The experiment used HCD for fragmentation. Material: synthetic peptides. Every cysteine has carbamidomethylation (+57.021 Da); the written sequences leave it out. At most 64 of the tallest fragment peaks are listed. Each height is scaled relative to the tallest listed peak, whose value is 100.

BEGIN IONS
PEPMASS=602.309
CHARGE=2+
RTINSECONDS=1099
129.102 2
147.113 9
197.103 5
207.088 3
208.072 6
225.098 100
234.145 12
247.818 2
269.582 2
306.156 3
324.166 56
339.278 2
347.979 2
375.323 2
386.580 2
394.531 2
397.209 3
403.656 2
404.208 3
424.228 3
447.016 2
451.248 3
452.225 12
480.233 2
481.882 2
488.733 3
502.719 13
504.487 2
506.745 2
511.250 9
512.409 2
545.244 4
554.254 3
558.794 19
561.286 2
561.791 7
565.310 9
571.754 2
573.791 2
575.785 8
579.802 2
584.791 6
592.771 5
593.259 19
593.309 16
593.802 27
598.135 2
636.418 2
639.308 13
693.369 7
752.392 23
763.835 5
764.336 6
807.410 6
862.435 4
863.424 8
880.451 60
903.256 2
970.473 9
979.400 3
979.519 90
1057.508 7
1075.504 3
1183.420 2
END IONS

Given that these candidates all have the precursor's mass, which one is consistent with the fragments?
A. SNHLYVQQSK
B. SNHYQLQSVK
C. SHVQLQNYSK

Answer: C
Totals of matched b and y ions: 7 for A, 3 for B and 18 for C.

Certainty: 0.99
Ions assigned:
129.102	y1-H2O+
147.113	y1+
197.103	a2+
207.088	b2-H2O+
225.098	b2+
234.145	y2+
306.156	b3-H2O+
324.166	b3+
397.209	y3+
404.208	b7++
424.228	a4+
452.225	b4+
511.250	y4+
558.794	y9++
565.310	b5+
593.309	precursor-H2O++
639.308	y5+
693.369	b6+
752.392	y6+
807.410	b7+
862.435	y7-H2O+
863.424	y7-NH3+
880.451	y7+
970.473	b8+
979.519	y8+
1057.508	b9+